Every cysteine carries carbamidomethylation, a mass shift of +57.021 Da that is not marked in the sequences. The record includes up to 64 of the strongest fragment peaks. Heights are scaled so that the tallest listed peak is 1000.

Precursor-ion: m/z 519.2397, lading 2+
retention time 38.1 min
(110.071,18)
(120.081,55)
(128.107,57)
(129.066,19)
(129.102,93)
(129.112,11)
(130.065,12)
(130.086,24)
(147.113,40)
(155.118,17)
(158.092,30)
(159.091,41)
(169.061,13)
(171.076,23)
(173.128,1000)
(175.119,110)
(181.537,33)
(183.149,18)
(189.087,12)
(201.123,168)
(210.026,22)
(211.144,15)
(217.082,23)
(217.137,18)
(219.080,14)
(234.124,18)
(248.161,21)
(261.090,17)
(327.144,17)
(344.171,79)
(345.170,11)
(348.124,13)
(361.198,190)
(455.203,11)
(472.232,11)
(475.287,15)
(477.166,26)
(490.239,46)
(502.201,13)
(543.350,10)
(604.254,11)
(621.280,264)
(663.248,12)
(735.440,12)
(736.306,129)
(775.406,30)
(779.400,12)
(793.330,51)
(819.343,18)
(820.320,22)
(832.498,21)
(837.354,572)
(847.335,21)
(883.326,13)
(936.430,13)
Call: TVTDMEWR
Match confidence: secure
Theoretical neutral mass: 1036.4648 Da
Share of listed intensity explained: 78%
Cleavages seen: 7 of 7
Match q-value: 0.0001
Protein: EMILIN-1 (Emilin1, Q99K41)
Position in protein: 114-121
Protein's organism: Mus musculus
Order not shown by the fragments: none
Fragment assignments:
175.119: y1
361.198: y2
490.239: y3
621.280: y4
736.306: y5
837.354: y6
936.430: y7
201.123: b2
158.092: y1-NH3
344.171: y2-NH3
472.232: y3-H2O
604.254: y4-NH3
819.343: y6-H2O
820.320: y6-NH3
173.128: a2
189.087: int TD-CO
217.082: int TD
261.090: int ME
348.124: int TDM
477.166: int TDME
129.112: immonium R
159.091: immonium W

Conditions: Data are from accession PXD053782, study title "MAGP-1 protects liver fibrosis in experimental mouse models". Species sampled: Mus musculus. Sample conditions: material: liver extracellular matrix scaffold; genotype: wild type (Mfap2+/+ littermate); treatment: carbon tetrachloride (CCl4) injection; time: 8 weeks of CCl4; extract: decellularized insoluble matrix, in-solution digest. Peptides were produced with trypsin as the protease. These are HCD spectra acquired on LTQ Orbitrap Elite.